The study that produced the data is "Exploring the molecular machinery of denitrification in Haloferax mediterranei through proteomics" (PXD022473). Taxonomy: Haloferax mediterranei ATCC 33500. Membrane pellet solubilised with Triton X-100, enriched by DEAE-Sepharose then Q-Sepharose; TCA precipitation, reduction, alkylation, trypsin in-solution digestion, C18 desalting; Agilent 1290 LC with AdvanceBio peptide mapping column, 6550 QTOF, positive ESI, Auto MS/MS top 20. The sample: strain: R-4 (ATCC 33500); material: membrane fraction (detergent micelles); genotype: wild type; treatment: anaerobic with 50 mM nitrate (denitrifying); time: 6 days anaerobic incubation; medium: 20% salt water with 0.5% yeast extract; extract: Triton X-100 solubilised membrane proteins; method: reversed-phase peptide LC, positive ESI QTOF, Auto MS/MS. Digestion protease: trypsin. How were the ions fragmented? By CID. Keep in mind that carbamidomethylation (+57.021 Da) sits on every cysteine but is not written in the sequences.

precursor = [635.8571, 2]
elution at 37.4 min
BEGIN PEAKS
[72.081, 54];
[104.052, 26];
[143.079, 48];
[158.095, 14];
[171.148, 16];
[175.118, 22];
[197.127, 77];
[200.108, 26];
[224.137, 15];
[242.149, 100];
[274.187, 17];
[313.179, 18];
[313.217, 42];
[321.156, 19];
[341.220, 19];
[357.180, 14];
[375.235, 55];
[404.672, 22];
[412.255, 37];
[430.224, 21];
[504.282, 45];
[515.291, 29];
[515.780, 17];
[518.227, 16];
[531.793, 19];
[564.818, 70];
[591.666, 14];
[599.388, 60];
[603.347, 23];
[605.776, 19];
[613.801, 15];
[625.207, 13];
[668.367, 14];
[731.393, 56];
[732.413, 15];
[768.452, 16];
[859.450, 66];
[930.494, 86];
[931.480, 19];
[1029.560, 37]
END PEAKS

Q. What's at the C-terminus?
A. The residue is arginine (R).

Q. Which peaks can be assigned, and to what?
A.
72.081 → immonium V
158.095 → y1-NH3
175.118 → y1
224.137 → b3-H2O
242.149 → b3
274.187 → y2
341.220 → b4
375.235 → y3
412.255 → b5
504.282 → y4
515.291 → y9 2+
564.818 → y10 2+
603.347 → y5
668.367 → b7
731.393 → y6
859.450 → y7
930.494 → y8
1029.560 → y9

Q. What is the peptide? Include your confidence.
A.
1. AAVVAQQVETVR: almost certain

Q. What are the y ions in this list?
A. y1, y2, y3, y4, y5, y6, y7, y8, y9 and y10.

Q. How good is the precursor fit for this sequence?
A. -3.5 ppm, based on a calculated m/z of 635.8593.